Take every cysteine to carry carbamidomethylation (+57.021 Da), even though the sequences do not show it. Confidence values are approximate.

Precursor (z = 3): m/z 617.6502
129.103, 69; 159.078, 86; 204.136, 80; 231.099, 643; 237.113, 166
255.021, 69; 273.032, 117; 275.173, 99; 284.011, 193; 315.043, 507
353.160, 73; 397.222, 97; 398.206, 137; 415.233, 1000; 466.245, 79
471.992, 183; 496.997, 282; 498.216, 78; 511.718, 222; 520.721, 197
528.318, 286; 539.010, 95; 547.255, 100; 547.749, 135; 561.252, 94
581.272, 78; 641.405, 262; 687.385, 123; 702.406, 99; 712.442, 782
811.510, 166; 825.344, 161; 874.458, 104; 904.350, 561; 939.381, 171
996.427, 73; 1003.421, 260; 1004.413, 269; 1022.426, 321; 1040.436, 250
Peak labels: 204.136 is y2 +GK, 415.233 is y4 +PN, 528.318 is y5 +L, 641.405 is y6 +L, 712.442 is y7 +A, 811.510 is y8 +V, 353.160 is b3 +NTH, 466.245 is b4 +I, 581.272 is b5 +D, 825.344 is b7 +ED, 939.381 is b8 +N, 1040.436 is b9 +T, 520.721 is b9^2, 129.103 is y1-H2O, 397.222 is y4-H2O, 398.206 is y4-NH3, 1022.426 is b9-H2O, 511.718 is b9-H2O^2, 561.252 is b10-H2O^2
Leading candidate: NTHIDEDNTVALLPNGK (0.99)
PTMs: none
Elemental formula: C78H127N23O29
Calculated monoisotopic mass: 1849.9170 Da
Error: +6.3 ppm
Matched intensity: 52%
Protein's organism: Homo sapiens
Order not fixed by the main ion series: N1-H3, E6-D7, P14-N15, G16-K17

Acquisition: The sample was prepared from Homo sapiens. Peptides were fragmented with HCD.